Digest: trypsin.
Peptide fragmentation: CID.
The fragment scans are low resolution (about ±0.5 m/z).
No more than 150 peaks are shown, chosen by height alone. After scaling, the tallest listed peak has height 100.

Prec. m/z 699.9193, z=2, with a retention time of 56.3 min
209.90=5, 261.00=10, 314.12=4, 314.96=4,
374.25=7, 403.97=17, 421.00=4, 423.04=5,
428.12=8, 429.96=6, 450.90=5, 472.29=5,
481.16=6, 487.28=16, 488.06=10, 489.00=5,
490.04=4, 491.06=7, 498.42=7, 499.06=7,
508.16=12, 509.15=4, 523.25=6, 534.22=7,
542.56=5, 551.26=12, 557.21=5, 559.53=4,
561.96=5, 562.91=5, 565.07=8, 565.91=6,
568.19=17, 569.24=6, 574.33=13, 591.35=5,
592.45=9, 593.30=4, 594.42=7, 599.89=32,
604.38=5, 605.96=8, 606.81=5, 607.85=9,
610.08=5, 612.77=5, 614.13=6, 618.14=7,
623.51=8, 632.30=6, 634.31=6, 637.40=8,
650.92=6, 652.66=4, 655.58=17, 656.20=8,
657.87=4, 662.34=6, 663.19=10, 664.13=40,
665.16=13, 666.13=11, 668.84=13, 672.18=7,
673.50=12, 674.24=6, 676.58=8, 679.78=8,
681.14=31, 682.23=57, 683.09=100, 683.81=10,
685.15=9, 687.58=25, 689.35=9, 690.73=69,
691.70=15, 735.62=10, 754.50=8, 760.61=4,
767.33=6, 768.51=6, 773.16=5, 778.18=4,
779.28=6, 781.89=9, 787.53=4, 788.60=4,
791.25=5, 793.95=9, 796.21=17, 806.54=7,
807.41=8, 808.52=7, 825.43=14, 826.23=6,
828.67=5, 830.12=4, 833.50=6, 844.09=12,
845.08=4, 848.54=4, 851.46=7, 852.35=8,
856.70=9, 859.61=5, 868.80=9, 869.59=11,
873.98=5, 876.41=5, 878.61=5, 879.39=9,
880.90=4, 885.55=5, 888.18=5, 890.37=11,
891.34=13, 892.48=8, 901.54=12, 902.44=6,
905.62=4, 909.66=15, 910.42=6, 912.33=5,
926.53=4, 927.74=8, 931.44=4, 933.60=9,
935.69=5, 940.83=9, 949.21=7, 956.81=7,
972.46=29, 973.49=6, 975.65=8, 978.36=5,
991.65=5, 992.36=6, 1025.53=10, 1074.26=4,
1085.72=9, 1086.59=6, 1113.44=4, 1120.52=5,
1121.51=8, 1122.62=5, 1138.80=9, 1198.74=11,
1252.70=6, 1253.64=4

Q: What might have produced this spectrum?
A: TVLIANNVSLLNK - 0.99

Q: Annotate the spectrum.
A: y2 at 261.00, b3 at 314.12, y3 at 374.25, y4 at 487.28, y5 at 574.33, b6-H2O at 594.42, y11^2 at 599.89, y6 at 673.50, precursor-H2O^2 at 690.73, y7 at 787.53, b8-H2O at 807.41, b8 at 825.43, b8 iso1 at 826.23, y8 at 901.54, y8 iso1 at 902.44, y9 at 972.46, y9 iso1 at 973.49, b10 at 1025.53, y10 at 1085.72, y10 iso1 at 1086.59, b11 at 1138.80, y11 at 1198.74, b12 at 1252.70, b12 iso1 at 1253.64

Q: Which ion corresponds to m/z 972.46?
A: The peak at m/z 972.46 belongs to y9, i.e. the last 9 residues (ANNVSLLNK), charge 1+.